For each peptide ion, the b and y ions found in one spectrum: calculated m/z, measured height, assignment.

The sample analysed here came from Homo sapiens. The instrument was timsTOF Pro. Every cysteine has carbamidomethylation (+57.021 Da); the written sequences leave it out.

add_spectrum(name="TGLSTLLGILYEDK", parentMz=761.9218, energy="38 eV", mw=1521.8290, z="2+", peak_mz=[262.14,272.16,391.18,460.24,554.25,573.32,667.33,743.43,780.41,837.44,856.51,950.52,1063.60,1164.65,1251.68], RelativeIntensity=[397,413,220,266,451,324,378,216,609,999,197,509,332,231,162], annotation=["y_2","b_3","y_3","b_5","y_4","b_6","y_5","b_8","y_6","y_7","b_9","y_8","y_9","y_10","y_11"])

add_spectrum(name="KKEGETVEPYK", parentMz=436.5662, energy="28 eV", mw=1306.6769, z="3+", peak_mz=[310.18,407.23,536.27,572.30,635.34,673.35,772.42,901.46], RelativeIntensity=[660,958,999,702,669,636,801,190], annotation=["y_2","y_3","y_4","b_5","y_5","b_6","b_7","b_8"])

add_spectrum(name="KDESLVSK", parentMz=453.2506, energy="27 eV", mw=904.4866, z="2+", peak_mz=[446.30,460.20,533.33,573.29,662.37,672.36,759.39,777.40], RelativeIntensity=[285,295,226,497,631,516,138,999], annotation=["y_4","b_4","y_5","b_5","y_6","b_6","b_7","y_7"])

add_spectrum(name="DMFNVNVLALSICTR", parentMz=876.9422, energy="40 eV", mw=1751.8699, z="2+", peak_mz=[247.07,394.14,436.20,508.19,549.28,607.25,636.31,721.30,749.40,820.37,820.43,933.45,933.52,1004.49,1032.59,1117.57,1146.63,1245.70,1359.74], RelativeIntensity=[531,531,310,513,437,643,959,279,320,270,441,419,999,544,360,207,468,500,45], annotation=["b_2","b_3","y_3","b_4","y_4","b_5","y_5","b_6","y_6","b_7","y_7","b_8","y_8","b_9","y_9","b_10","y_10","y_11","y_12"])

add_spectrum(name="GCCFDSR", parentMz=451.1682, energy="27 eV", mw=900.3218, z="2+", peak_mz=[262.15,377.18,378.09,524.25,684.28,844.31], RelativeIntensity=[116,113,105,241,999,86], annotation=["y_2","y_3","b_3","y_4","y_5","y_6"])

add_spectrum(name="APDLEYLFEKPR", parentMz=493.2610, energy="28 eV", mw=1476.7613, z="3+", peak_mz=[272.17,284.12,397.21,400.27,526.25,529.31,541.29,597.83,655.34,676.38,689.31,703.87,789.46,802.40,952.53,1081.57], RelativeIntensity=[376,525,243,726,341,534,555,653,474,999,273,534,628,397,491,260], annotation=["y_2","b_3","b_4","y_3","b_5","y_4","y_8^2+","y_9^2+","y_10^2+","y_5","b_6","y_11^2+","y_6","b_7","y_7","y_8"])

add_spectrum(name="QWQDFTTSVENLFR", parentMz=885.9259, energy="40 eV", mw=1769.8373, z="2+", peak_mz=[322.19,549.31,558.23,678.36,864.46,965.51,1066.55,1213.62,1328.65,1336.58,1456.71], RelativeIntensity=[951,626,999,729,714,547,785,682,333,706,325], annotation=["y_2","y_4","b_4","y_5","y_7","y_8","y_9","y_10","y_11","b_11","y_12"])

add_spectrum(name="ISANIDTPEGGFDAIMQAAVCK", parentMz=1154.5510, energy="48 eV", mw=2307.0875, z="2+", peak_mz=[386.20,477.25,499.29,548.29,614.31,676.34,715.36,807.39,1253.60,1367.64,1593.74,1632.76], RelativeIntensity=[612,504,711,999,756,513,747,747,441,450,405,180], annotation=["b_4","y_4","b_5","y_5","b_6","y_6","b_7","y_7","y_11","y_13","y_15","b_16"])

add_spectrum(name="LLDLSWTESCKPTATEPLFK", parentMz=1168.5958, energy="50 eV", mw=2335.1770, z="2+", peak_mz=[342.20,504.32,633.36,728.40,734.41,958.49,1003.55,1205.55,1291.67,1507.75], RelativeIntensity=[805,897,520,999,510,581,622,764,866,336], annotation=["b_3","y_4","y_5","b_6","y_6","b_8","y_9","b_10","y_11","y_13"])

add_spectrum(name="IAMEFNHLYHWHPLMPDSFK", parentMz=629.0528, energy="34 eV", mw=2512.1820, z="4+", peak_mz=[381.21,422.19,467.74,496.24,536.27,593.29,629.31,724.33,779.37,837.42,843.38,904.44,934.47,956.47,961.46], RelativeIntensity=[393,999,838,831,947,226,580,561,599,380,419,509,606,870,116], annotation=["y_3","b_7^2+","y_8^2+","y_4","y_9^2+","y_5","y_10^2+","y_6","y_12^2+","y_7","b_7","y_14^2+","y_8","b_8","y_15^2+"])

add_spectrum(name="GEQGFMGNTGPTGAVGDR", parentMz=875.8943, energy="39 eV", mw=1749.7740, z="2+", peak_mz=[315.13,347.17,372.15,446.24,517.27,519.22,574.29,650.26,675.34,707.28,772.39,821.32,829.42,922.37,930.46,979.39,1044.51,1101.53,1177.49,1232.57,1305.55,1379.64,1404.62,1436.66,1576.67], RelativeIntensity=[638,462,689,213,458,393,953,999,379,287,379,240,550,254,412,268,805,791,291,504,231,967,134,97,324], annotation=["b_3","y_3","b_4","y_4","y_5","b_5","y_6","b_6","y_7","b_7","y_8","b_8","y_9","b_9","y_10","b_10","y_11","y_12","b_12","y_13","b_14","y_14","b_15","y_15","b_17"])

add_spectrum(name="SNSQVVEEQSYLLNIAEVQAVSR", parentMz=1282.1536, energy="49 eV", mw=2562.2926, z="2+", peak_mz=[361.22,417.17,432.26,560.32,659.38,788.43,859.46,972.55,1001.45,1199.67,1251.55], RelativeIntensity=[948,658,519,936,771,885,114,847,594,885,999], annotation=["y_3","b_4","y_4","y_5","y_6","y_7","y_8","y_9","b_9","y_11","b_11"])

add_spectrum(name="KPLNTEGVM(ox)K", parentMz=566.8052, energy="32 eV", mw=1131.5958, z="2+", peak_mz=[294.15,579.28,680.33,683.37,794.37,839.46,907.46,1004.51], RelativeIntensity=[999,563,109,490,608,654,227,763], annotation=["y_2","y_5","y_6","b_6","y_7","b_8","y_8","y_9"])

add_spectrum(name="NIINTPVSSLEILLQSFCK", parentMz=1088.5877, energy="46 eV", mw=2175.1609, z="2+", peak_mz=[454.21,455.26,541.24,556.31,669.30,752.43,782.39,839.46,895.47,1008.55,1250.68,1281.70,1337.71,1620.87], RelativeIntensity=[568,669,999,541,632,486,550,477,522,559,495,834,486,504], annotation=["y_3","b_4","y_4","b_5","y_5","b_7","y_6","b_8","y_7","y_8","y_10","b_12","y_11","y_14"])